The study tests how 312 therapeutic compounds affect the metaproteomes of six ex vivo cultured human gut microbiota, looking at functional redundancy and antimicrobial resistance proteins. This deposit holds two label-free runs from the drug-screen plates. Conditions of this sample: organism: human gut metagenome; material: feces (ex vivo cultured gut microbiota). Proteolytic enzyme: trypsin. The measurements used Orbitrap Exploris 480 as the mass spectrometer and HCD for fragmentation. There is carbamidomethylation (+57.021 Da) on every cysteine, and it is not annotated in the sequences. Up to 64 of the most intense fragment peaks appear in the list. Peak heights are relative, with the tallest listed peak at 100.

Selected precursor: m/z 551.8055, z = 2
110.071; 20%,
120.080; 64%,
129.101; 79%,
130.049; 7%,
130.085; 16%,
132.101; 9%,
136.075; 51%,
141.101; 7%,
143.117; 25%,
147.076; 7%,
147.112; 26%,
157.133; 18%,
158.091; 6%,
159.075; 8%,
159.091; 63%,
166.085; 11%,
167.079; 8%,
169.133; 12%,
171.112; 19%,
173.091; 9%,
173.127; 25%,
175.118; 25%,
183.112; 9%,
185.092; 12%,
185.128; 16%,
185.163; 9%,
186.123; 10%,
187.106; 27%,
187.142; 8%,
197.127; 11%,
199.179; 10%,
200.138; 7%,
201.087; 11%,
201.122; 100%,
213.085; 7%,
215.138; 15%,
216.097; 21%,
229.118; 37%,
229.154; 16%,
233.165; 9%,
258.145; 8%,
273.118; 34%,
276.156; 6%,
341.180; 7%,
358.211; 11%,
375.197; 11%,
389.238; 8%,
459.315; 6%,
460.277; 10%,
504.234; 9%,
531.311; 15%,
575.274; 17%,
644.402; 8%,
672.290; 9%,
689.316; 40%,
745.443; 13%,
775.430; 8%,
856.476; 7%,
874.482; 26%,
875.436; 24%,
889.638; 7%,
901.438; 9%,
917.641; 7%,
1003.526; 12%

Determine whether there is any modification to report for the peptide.
The answer is no.

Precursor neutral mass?
1101.596 Da. Working: subtract the proton mass 1.00728 from the m/z, then multiply by 2.

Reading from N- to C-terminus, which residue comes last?
That is lysine (K).

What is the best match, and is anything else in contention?
- VEETLAALEK | very high

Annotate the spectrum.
{"201.122": "a2", "129.101": "y1-H2O", "229.118": "b2", "147.112": "y1", "874.482": "y8", "130.085": "y1-NH3", "531.311": "y5", "745.443": "y7", "1003.526": "y9", "460.277": "y4", "258.145": "y2-H2O", "389.238": "y3", "644.402": "y6", "856.476": "y8-H2O", "276.156": "y2"}

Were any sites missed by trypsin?
None were missed.

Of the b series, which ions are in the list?
b2.

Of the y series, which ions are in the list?
y1, y2, y3, y4, y5, y6, y7, y8 and y9.